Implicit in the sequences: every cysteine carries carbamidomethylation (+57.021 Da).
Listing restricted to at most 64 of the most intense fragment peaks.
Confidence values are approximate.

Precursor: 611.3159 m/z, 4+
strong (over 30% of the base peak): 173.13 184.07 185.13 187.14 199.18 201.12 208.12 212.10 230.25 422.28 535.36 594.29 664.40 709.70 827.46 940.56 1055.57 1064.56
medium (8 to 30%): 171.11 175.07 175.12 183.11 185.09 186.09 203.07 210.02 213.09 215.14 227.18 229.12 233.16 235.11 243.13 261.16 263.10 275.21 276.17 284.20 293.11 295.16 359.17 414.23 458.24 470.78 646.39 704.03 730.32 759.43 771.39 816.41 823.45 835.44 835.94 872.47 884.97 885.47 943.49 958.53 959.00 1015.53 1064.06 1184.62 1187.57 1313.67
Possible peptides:
1) ISDPNFVKDLEEDLYELFKK (99%)
Modified residues: none
Elemental formula: C113H172N24O36
Precursor error: -0.9 ppm
Backbone bonds with an ion: 15 of 19
Source protein: Phosphatidylinositol 4-kinase type 2-alpha (PI4K2A, Q9BTU6)
Measured neutral mass: 2441.234 Da
Stretches of unproven order: I1-S2, N5-F6, D9-L10
Peak assignments:
| m/z | ion |
|---|---|
| 173.13 | a2 |
| 175.07 | SD-CO internal |
| 183.11 | b2-H2O |
| 185.09 | DP-CO internal |
| 201.12 | b2 |
| 203.07 | SD internal |
| 212.10 | PN internal |
| 213.09 | DP internal |
| 215.14 | LE-CO internal |
| 229.12 | DL internal |
| 233.16 | LF-CO internal |
| 243.13 | LE internal |
| 261.16 | LF internal |
| 275.21 | y2 |
| 276.17 | FK internal |
| 293.11 | YE internal |
| 359.17 | PNF internal |
| 414.23 | y6++ |
| 422.28 | y3 |
| 458.24 | PNFV internal |
| 470.78 | y7++ |
| 535.36 | y4 |
| 646.39 | y5-H2O |
| 664.40 | y5 |
| 709.70 | y17+++ |
| 771.39 | y12++ |
| 827.46 | y6 |
| 835.44 | y13++ |
| 884.97 | y14++ |
| 940.56 | y7 |
| 1015.53 | y16++ |
| 1055.57 | y8 |
| 1064.06 | y17++ |
| 1064.56 | y17++ isotope |
| 1184.62 | y9 |
| 1313.67 | y10 |

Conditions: Sample organism: Homo sapiens. The protease used was trypsin. Fragmentation was carried out by HCD.